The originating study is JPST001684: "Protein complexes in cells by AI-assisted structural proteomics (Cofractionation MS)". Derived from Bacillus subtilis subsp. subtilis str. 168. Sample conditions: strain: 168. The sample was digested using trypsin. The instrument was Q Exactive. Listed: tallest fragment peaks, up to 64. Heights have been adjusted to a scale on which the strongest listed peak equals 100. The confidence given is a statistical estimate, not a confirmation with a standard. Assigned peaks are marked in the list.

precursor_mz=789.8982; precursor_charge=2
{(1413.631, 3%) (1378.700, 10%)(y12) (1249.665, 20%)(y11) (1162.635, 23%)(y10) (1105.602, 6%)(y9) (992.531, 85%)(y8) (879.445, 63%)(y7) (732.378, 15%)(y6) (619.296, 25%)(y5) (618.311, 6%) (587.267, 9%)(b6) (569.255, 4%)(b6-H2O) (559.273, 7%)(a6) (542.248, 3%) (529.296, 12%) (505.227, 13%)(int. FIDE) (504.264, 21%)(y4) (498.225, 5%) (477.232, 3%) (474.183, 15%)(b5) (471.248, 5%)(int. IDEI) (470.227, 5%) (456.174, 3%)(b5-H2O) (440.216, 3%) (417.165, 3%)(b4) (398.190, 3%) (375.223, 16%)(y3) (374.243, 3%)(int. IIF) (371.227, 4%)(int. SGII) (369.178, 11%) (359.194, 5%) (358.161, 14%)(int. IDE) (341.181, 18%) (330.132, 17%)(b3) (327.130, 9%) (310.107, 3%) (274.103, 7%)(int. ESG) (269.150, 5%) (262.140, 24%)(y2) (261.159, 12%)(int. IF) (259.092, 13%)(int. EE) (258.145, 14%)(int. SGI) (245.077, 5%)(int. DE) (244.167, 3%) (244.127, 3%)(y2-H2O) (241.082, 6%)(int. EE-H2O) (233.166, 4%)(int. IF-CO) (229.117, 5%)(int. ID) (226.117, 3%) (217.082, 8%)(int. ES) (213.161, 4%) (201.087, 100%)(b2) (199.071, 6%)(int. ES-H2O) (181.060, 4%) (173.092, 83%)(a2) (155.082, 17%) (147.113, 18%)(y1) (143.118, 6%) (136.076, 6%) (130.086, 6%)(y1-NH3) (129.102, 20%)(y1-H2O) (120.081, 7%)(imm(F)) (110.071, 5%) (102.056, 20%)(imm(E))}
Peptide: AEESGIIFIDEIDK [firm, 99%]
Modified residues: none
Molecular formula: C70H111N15O26
Calculated mass: 1577.7825 Da
Precursor error: -0.4 ppm
Backbone bonds with an ion: 12 of 13
Protein: ATP-dependent protease ATPase subunit ClpY (clpY, P39778)
Location: 270-283
Species: Bacillus subtilis
Order not fixed by the main ion series: A1-E2